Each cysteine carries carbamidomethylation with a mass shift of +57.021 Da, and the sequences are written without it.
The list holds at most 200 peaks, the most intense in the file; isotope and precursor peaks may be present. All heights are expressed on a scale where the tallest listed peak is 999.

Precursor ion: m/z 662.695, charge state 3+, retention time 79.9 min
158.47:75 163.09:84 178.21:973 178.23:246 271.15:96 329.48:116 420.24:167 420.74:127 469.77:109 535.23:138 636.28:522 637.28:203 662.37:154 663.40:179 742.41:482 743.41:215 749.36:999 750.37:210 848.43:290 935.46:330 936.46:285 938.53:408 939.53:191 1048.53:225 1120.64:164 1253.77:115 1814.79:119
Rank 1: LK[GG]ESVAPVLSVLTECAR
Assignment confidence: confident
Mods: a diglycine remnant of ubiquitin on K2 | Calculated mass: 1985.0616 Da | Bonds covered: 8 of 16 | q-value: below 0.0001 | Protein: Chaperone Ric-8A (RIC8A, Q9NPQ8) | Residues: 327-343 | Species: Homo sapiens | Neutral mass: 1985.063 Da | Stretches of unproven order: L1-A6, E14-R17
Interpreted peaks:
420.24 b7(2+)
420.74 b7(2+)+i
469.77 b8(2+)
535.23 y4
636.28 y5
637.28 y5+i
742.41 b6
743.41 b6+i
749.36 y6
750.37 y6+i
848.43 y7
935.46 y8
936.46 y8+i
938.53 b8
939.53 b8+i
1120.64 b10-18

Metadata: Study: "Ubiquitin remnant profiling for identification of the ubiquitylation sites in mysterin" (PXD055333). The sample under study is from Homo sapiens. The sample: strain: HEK293T; material: cells; extract: K-ε-GG ubiquitin remnant peptide enrichment. The proteins were cleaved with trypsin. These are HCD spectra acquired on Orbitrap Fusion Lumos.